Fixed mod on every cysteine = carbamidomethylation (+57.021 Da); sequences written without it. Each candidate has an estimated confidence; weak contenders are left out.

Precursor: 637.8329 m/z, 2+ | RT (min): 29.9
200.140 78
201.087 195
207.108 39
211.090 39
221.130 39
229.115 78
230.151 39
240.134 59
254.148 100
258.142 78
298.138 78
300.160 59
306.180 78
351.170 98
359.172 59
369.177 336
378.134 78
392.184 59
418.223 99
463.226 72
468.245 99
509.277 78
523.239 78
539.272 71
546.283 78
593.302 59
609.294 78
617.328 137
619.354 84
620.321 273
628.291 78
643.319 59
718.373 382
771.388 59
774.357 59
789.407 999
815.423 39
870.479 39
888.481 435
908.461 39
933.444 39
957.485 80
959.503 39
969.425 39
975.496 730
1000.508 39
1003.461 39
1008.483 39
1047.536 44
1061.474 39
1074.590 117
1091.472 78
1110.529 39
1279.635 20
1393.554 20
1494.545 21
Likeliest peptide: EAVSVATAQAAEK, confident
Modifications: none
Molecular formula: C53H91N15O21
Monoisotopic mass: 1273.6514 Da
Bond coverage: 8 of 12
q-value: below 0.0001
Observed mass: 1273.651 Da
Residues the ladder does not order: E1-A2, A10-K13
Fragment ions:
201.087,b2
258.142,y2-H2O
300.160,b3
351.170,y7-NH3++
369.177,b4-H2O
418.223,y4
468.245,b5-H2O
539.272,b6-H2O
546.283,y5
617.328,y6
718.373,y7
771.388,y8-H2O
789.407,y8
870.479,y9-H2O
888.481,y9
957.485,y10-H2O
975.496,y10
1074.590,y11
1110.529,b12-H2O

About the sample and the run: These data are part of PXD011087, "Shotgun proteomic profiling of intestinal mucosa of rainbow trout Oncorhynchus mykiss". The sample originates from Oncorhynchus mykiss. The proteins were cleaved with trypsin. The mass spectrometer used for acquisition was TripleTOF 5600.